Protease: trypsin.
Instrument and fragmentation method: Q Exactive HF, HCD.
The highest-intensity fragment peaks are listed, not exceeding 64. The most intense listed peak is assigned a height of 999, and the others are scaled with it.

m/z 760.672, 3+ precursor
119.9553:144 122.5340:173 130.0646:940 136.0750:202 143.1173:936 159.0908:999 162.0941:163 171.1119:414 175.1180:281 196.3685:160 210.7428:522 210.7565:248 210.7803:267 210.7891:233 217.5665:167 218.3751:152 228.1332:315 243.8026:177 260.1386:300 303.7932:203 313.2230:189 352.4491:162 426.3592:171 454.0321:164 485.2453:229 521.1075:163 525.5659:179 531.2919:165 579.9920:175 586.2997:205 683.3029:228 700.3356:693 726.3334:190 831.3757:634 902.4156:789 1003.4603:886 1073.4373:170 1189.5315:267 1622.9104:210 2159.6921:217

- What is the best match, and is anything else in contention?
  1. AVGIDNESGM(+15.99)TWTAMNTYFR - almost certain, 99%

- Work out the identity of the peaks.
  136.0750	immonium Y
143.1173	a_2
159.0908	immonium W
171.1119	b_2
175.1180	y_1
228.1332	b_3
485.2453	y_3
586.2997	y_4
683.3029	y_5-NH3
700.3356	y_5
831.3757	y_6
902.4156	y_7
1003.4603	y_8
1189.5315	y_9

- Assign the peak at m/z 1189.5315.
  m/z 1189.5315 = y_9; the last 9 residues (WTAMNTYFR), charge 1+.

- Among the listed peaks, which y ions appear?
  y1, y3, y4, y5, y6, y7, y8 and y9.

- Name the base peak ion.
  At m/z 159.0908: immonium W, corresponding to the immonium ion of tryptophan.